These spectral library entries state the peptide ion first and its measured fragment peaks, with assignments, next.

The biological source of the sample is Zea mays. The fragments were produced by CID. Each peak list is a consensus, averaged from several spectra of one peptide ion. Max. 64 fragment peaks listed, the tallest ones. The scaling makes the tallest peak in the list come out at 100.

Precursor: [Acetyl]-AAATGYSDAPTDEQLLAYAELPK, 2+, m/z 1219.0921
(244.162, 24)[y2] (357.168, 27)[b4] (357.245, 20)[y3] (396.181, 62)[b5-H2O] (414.192, 41)[b5] (486.283, 18)[y4] (549.258, 18)[a6] (557.322, 52)[y5] (577.254, 100)[b6] (595.228, 25)
(648.251, 17) (664.283, 36)[b7] (666.263, 23) (720.383, 61)[y6] (737.305, 28) (743.286, 24) (761.300, 24)[b8-H2O] (779.309, 46)[b8] (791.420, 61)[y7] (832.336, 34)[b9-H2O]
(850.346, 83)[b9] (905.504, 16) (1017.585, 13)[y9] (1127.537, 16) (1211.074, 21) (1221.059, 38) (1587.823, 20)
Confidence in the match: secure, 99%

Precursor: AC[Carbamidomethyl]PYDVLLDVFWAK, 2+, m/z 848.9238
(232.073, 7)[b2] (233.123, 5) (376.144, 19)[PYD internal] (404.223, 7)[y3] (447.221, 7) (464.190, 4) (475.212, 13)[PYDV internal] (551.289, 12)[y4] (553.298, 4) (583.318, 4)
(588.295, 14)[PYDVL internal] (607.211, 6)[b5] (650.359, 11)[y5] (678.283, 3)[a6] (701.375, 9)[PYDVLL internal] (706.279, 9)[b6] (724.878, 3)[y12-NH3++] (733.379, 100)[y12++] (765.383, 28)[y6] (791.362, 2)[a7]
(798.386, 5) (804.395, 2)[y13-H2O++] (812.431, 3) (813.400, 9)[y13++] (813.901, 12)[y13++ 13C] (816.405, 7) (819.359, 8)[b7] (868.450, 8) (870.456, 6) (878.466, 33)[y7]
(922.583, 2) (991.547, 32)[y8] (996.498, 12) (1062.544, 2) (1063.541, 3) (1090.622, 8)[y9] (1091.611, 8)[y9 13C] (1205.643, 14)[y10] (1368.710, 4)[y11] (1465.760, 13)[y12]
(1467.788, 5)
Confidence in the match: secure, 99%

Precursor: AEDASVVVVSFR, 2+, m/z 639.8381
(201.085, 12)[b2] (316.109, 31)[b3] (385.129, 9) (387.145, 11)[b4] (409.214, 17)[y3] (456.166, 12)[b5-H2O] (484.198, 12) (508.282, 28)[y4] (555.234, 15)[b6-H2O] (573.243, 7)[b6]
(607.349, 56)[y5] (654.299, 7)[b7-H2O] (672.310, 7)[b7] (706.417, 100)[y6] (805.486, 50)[y7] (892.516, 63)[y8] (963.553, 25)[y9] (1078.579, 38)[y10]
Confidence in the match: secure, 99%

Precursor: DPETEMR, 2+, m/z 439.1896
(207.037, 1) (213.084, 3)[b2] (227.096, 2)[PE internal] (288.142, 1)[y2-H2O] (289.129, 5)[y2-NH3] (292.124, 1) (296.121, 1) (306.153, 16)[y2] (320.119, 3) (324.115, 2)[b3-H2O]
(325.101, 1) (329.159, 1) (338.135, 2) (342.124, 4)[b3] (348.113, 4) (372.664, 5)[y6-H2O++] (377.652, 1) (380.139, 3) (381.668, 16)[y6++] (386.664, 3)
(391.651, 3) (392.158, 2) (413.161, 1) (417.182, 7)[y3-H2O] (418.176, 3) (421.663, 7) (425.159, 2)[b4-H2O] (435.193, 21)[y3] (449.157, 1) (461.169, 1)
(472.229, 1) (473.156, 1) (473.209, 1) (492.217, 4) (518.229, 5)[y4-H2O] (519.216, 4)[y4-NH3] (522.257, 1) (524.232, 1) (524.244, 1) (536.240, 72)[y4]
(537.170, 1) (546.221, 3) (587.252, 2) (591.287, 3) (595.219, 1) (605.266, 9) (621.256, 2) (622.248, 1) (623.302, 1) (629.263, 3)
(636.299, 3) (647.269, 34)[y5-H2O] (649.269, 5) (665.281, 100)[y5] (675.266, 7) (685.246, 3) (733.362, 4) (744.321, 2)[y6-H2O] (745.264, 1) (745.271, 2)
(745.295, 1)[y6-NH3] (762.329, 11)[y6] (765.343, 3) (782.373, 2)
Confidence in the match: secure, 99%